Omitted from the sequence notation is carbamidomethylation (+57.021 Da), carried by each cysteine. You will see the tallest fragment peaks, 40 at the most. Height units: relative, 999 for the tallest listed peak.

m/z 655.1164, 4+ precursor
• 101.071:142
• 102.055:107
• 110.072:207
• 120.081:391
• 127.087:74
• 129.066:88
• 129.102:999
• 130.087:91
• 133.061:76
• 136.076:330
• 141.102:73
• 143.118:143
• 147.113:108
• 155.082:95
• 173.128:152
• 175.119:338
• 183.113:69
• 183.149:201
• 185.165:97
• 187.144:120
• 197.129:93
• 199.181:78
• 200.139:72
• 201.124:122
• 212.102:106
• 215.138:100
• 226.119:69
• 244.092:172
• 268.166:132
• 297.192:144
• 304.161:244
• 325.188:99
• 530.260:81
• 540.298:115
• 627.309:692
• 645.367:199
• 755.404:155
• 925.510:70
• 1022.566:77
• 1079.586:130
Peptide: AKKM[Oxidation]GLVDQLVEPLGPGLKPPEER
Confidence in the match: 0.90
Next best: none
PTMs: oxidation on M4; Molecular formula: C116H197N31O35S; Monoisotopic mass: 2616.4309 Da; Share of listed intensity explained: 41%; Bonds covered: 10 of 23; Protein match: Trifunctional enzyme subunit alpha, mitochondrial (HADHA, P40939); Location: 212-235; Taxon: Homo sapiens; Order not fixed by the main ion series: A1-K2, K3-L6, V7-L14, G17-L18, P21-E22
Fragment assignments: 175.119 y(1) | 304.161 y(2) | 530.260 y(4) | 627.309 y(5) | 755.404 y(6) | 925.510 y(8) | 1022.566 y(9) | 1079.586 y(10) | 540.298 y(10)²⁺ | 200.139 b(2) | 645.367 b(6) | 183.113 b(2)-NH3 | 212.102 int GPG | 268.166 int PLG | 325.188 int LGPG | 101.071 imm(Q) | 102.055 imm(E)

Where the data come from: Sample: Homo sapiens. Cells fractionated into secreted, cytoplasmic and nuclear proteins; cytoplasmic proteins digested for data-dependent bottom-up LC-MS/MS on a Q Exactive Orbitrap; MaxQuant label-free quantification. Sample conditions: strain: HUVEC (primary human umbilical vein endothelial cells); material: endothelial cells; extract: cytoplasmic protein fraction; treatment: untreated control; method: Q Exactive, data-dependent acquisition, label-free. Proteins were proteolysed with trypsin. The fragments were produced by HCD.